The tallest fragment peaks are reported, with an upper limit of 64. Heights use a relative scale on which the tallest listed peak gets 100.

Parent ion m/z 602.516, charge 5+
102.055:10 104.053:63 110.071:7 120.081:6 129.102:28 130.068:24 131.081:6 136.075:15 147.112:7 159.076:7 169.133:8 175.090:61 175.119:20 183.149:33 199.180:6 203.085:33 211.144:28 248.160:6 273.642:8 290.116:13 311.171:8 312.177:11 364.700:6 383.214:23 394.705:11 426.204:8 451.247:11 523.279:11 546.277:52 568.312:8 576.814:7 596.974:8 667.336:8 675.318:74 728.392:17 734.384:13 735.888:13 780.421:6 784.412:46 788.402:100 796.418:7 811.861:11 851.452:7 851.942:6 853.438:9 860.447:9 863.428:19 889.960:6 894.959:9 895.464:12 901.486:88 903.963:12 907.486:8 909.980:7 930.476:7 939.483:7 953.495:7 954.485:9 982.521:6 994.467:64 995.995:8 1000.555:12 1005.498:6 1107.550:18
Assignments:
102.055  Imm-E
104.053  Imm-M
110.071  Imm-H
131.081  int(AS-CO)
136.075  Imm-Y
159.076  int(AS)
175.090  a2
175.119  y1
203.085  b2
273.642  y4^2+
290.116  b3
311.171  int(PVN)
312.177  y2
383.214  y3
394.705  y6^2+
451.247  y7^2+
523.279  y14^3+
546.277  y4
675.318  y5
735.888  y13^2+
784.412  y14^2+
788.402  y6
901.486  y7
954.485  b18^2+
995.995  b19-H2O^2+
1000.555  y8
Suggested sequence: MASPVNVKEEVKEPPGTNTVILEYAHR
Estimated confidence: 99%
Alternative assignments: none found
Mods: none; Molecular formula: C132H214N36O42S; Intensity explained: 61%; Bond coverage: 13 of 26; Organism: Homo sapiens

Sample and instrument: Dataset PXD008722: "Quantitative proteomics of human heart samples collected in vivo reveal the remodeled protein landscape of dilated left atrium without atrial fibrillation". This one is from Homo sapiens. Sample conditions: material: right atrium biopsy; clinical group: mitral valve regurgitation; fraction: 3. The proteins had been digested by trypsin. The fragmentation method was HCD, and the measurements were made on Q Exactive.